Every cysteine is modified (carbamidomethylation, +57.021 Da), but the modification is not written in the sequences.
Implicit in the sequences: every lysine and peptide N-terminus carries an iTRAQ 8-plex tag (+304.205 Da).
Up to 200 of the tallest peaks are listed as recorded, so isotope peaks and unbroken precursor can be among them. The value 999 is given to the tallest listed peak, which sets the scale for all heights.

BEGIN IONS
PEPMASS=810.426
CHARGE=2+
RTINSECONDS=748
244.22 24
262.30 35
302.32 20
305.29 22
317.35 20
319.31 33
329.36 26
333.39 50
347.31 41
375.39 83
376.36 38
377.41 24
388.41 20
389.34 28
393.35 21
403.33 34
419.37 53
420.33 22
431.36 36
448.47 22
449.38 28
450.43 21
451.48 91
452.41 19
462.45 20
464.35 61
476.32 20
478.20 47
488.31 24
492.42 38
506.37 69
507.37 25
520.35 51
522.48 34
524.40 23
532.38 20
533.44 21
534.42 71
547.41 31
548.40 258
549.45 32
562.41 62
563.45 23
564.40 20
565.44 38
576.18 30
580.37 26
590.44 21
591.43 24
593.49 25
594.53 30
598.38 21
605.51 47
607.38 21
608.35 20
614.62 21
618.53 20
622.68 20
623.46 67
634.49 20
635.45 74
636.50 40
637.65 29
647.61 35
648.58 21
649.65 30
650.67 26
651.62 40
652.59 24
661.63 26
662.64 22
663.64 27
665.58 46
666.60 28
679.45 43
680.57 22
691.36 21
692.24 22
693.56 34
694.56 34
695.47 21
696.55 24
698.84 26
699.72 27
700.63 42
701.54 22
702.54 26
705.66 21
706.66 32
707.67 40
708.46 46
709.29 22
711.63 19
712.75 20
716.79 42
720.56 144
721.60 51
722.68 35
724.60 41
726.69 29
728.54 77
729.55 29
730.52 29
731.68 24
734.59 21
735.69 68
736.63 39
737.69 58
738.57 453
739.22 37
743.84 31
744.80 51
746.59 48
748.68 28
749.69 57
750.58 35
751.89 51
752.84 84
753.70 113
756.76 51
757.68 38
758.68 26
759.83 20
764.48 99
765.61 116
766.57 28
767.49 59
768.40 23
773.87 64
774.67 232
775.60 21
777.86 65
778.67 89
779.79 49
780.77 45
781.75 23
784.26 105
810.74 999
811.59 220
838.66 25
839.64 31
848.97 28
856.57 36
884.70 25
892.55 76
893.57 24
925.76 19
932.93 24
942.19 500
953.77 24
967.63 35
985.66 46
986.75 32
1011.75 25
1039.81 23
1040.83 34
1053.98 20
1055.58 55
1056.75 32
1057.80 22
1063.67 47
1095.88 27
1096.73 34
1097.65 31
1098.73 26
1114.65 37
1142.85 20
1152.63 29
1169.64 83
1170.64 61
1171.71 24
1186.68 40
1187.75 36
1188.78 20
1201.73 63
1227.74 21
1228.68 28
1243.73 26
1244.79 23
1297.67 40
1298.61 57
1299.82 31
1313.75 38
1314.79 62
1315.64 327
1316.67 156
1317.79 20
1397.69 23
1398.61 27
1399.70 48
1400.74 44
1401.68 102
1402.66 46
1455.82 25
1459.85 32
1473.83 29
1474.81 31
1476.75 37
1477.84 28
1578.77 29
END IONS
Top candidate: NSEEQYNK - 0.99
Modifications: only the fixed ones | Molecular formula: C55[13C]14H110N18[15N]2O24 | Monoisotopic mass: 1618.8412 Da | Intensity explained: 15% | Backbone bonds with an ion: 7 of 7 | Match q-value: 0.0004 | From protein: Exosome RNA helicase MTR4 (Mtrex, A0A8I5ZXU0) | Precursor neutral mass: 1618.837 Da | Stretches of unproven order: none
Peak identities: 451.48 y1, 565.44 y2, 728.54 y3, 856.57 y4, 985.66 y5, 1114.65 y6, 1201.73 y7, 419.37 b1, 506.37 b2, 635.45 b3, 764.48 b4, 892.55 b5, 1055.58 b6, 1169.64 b7, 547.41 y2-18, 548.40 y2-17, 967.63 y5-18, 488.31 b2-18, 1152.63 b7-17, 452.41 y1+i, 507.37 b2+i, 549.45 y2-17+i, 636.50 b3+i, 729.55 y3+i, 893.57 b5+i, 986.75 y5+i, 1056.75 b6+i, 1170.64 b7+i

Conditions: Species of origin: Rattus rattus. The enzyme used for digestion was trypsin. Instrument used: LTQ Orbitrap Velos. Fragmentation used: CID. The fragment scans are low resolution (about ±0.5 m/z).